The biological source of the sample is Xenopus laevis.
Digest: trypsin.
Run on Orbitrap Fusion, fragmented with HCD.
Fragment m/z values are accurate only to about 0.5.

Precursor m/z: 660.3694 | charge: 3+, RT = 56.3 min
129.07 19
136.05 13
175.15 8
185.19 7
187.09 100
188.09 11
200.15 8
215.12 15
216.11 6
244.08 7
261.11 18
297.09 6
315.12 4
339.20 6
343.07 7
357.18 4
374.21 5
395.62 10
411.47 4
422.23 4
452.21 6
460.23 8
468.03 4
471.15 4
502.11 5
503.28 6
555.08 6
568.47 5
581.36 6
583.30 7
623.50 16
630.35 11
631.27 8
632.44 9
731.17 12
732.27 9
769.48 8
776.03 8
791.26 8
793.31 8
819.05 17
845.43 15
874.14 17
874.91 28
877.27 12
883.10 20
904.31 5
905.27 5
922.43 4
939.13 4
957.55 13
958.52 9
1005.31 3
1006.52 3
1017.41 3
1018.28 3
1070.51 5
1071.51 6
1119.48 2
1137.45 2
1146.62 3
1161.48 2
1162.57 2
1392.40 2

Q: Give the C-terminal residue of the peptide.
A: Lysine (K).

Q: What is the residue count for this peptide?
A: It contains 19 residues.

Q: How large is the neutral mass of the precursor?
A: 1978.086 Da [(m/z − 1.00728) × 3].

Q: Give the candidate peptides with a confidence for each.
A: TIQVENSHIILTGAGALNK (99%)

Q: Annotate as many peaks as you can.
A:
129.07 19 y1-H2O
136.05 13 n/a
175.15 8 n/a
185.19 7 n/a
187.09 100 a2
188.09 11 n/a
200.15 8 n/a
215.12 15 b2
216.11 6 n/a
244.08 7 y2-NH3
261.11 18 y2
297.09 6 n/a
315.12 4 a3
339.20 6 n/a
343.07 7 n/a
357.18 4 y3-NH3
374.21 5 y3
395.62 10 n/a
411.47 4 n/a
422.23 4 n/a
452.21 6 n/a
460.23 8 n/a
468.03 4 n/a
471.15 4 n/a
502.11 5 n/a
503.28 6 n/a
555.08 6 n/a
568.47 5 b10++
581.36 6 n/a
583.30 7 n/a
623.50 16 n/a
630.35 11 y7
631.27 8 n/a
632.44 9 n/a
731.17 12 n/a
732.27 9 n/a
769.48 8 y15++
776.03 8 n/a
791.26 8 n/a
793.31 8 n/a
819.05 17 y16++
845.43 15 n/a
874.14 17 y17-H2O++
874.91 28 n/a
877.27 12 n/a
883.10 20 y17++
904.31 5 n/a
905.27 5 n/a
922.43 4 n/a
939.13 4 n/a
957.55 13 y10
958.52 9 y10 isotope
1005.31 3 n/a
1006.52 3 n/a
1017.41 3 n/a
1018.28 3 n/a
1070.51 5 y11
1071.51 6 n/a
1119.48 2 n/a
1137.45 2 n/a
1146.62 3 n/a
1161.48 2 n/a
1162.57 2 n/a
1392.40 2 n/a

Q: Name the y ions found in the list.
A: y2, y3, y7, y10, y11, y15, y16 and y17.